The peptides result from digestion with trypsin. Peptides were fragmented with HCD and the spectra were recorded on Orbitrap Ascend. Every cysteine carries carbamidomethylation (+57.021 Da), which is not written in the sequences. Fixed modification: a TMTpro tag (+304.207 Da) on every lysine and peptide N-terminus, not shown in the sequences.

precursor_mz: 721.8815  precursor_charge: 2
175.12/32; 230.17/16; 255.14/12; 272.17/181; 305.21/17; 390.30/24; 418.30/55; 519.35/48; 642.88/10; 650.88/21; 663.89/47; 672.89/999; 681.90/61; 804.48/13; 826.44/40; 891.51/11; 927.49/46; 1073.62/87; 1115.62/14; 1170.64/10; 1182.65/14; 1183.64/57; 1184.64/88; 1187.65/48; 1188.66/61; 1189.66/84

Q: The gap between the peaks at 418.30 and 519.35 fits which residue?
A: That is a gap of 101.05, so it matches threonine (T) (residue mass 101.05).

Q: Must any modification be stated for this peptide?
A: Yes, the peptide has phosphorylation on S8.

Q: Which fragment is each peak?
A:
mz,ion
175.12,y1
272.17,y2
418.30,b1
519.35,b2
804.48,b5
891.51,b6
255.14,y2-NH3
826.44,y8-H3PO4
927.49,y9-H3PO4
1073.62,b8-H3PO4
390.30,a1
672.89,p-H3PO4²⁺
305.21,intact tag

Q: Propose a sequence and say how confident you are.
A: ITPSTSLS[Phospho]PR [99%]

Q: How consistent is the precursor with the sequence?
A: theoretical_mz=721.8824; error=-1.2 ppm.